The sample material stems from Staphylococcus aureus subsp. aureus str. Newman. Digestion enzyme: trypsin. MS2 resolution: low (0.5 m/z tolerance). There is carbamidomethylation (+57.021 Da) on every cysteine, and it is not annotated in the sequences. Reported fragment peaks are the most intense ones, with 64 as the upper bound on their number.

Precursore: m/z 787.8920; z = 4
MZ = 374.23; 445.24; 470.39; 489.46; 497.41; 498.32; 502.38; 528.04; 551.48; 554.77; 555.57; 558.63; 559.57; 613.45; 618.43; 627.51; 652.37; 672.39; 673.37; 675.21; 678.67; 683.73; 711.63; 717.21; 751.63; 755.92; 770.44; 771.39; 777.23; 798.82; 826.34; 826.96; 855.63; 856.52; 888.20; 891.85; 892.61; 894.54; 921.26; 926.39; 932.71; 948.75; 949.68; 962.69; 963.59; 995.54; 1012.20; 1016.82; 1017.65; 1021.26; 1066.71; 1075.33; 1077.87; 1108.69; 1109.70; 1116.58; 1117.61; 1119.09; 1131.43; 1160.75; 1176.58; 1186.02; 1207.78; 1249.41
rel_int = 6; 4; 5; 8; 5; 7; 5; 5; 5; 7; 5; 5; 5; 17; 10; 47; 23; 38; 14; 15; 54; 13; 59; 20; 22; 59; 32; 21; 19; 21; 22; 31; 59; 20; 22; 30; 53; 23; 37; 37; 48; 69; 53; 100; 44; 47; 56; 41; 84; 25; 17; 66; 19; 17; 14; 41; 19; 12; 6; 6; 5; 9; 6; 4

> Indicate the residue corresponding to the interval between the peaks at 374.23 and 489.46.
Peak-to-peak difference 115.23; matches aspartate (D), residue mass 115.03.

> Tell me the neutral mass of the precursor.
Neutral mass = 4 × (m/z − 1.00728) = 3147.539 Da.

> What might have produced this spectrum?
  ERLTGDSEEVHIDDLMTVITNKYDNLK 99%

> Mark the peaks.
374.23,y3+
489.46,y4+
498.32,y8++
554.77,y9++
627.51,b11++
652.37,y5+
672.39,b6+
673.37,b6+ isotope
678.67,y17+++
711.63,y18+++
777.23,y13++
798.82,b14++
855.63,b15++
891.85,y15++
894.54,y7+
921.26,b16++
948.75,y16++
962.69,b17-H2O++
995.54,y8+
1012.20,b18-H2O++
1021.26,b18++
1066.71,y18++
1077.87,b19++
1108.69,y9+
1109.70,y9+ isotope
1116.58,b10+
1117.61,b10+ isotope
1119.09,b20-H2O++
1131.43,y19++
1207.78,y10+
1249.41,b22++

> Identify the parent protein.
Proline--tRNA ligase (proS, A6QGG3), residues 541 to 567.